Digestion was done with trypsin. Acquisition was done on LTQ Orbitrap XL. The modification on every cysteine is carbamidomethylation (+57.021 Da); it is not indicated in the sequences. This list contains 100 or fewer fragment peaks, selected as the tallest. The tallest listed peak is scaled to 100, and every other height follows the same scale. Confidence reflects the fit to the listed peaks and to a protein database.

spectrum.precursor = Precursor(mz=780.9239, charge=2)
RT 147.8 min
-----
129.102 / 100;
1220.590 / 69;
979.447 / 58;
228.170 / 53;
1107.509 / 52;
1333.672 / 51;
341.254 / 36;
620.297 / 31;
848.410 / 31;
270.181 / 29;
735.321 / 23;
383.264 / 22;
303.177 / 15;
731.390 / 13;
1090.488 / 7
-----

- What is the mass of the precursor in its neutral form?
  Take the m/z, subtract 1.00728, multiply what remains by 2, and you get 1559.833 Da.

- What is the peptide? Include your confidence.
  VKILQMLDSTEQR
Confidence: 99%
Alternative assignments: n/a

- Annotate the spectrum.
  * 228.170 = b2
* 303.177 = y2
* 341.254 = b3
* 620.297 = y5
* 731.390 = y12^2
* 735.321 = y6
* 848.410 = y7
* 979.447 = y8
* 1090.488 = y9-17
* 1107.509 = y9
* 1220.590 = y10
* 1333.672 = y11

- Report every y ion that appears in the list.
  y2, y5, y6, y7, y8, y9, y10, y11 and y12.

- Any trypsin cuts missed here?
  1; cleavage was missed after K2.

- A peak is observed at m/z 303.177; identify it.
  Assignment for m/z 303.177: y2, i.e. the last 2 residues (QR), charge 1+.

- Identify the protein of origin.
  Ferric uptake regulation protein (fur, Q52083), residues 19 to 31.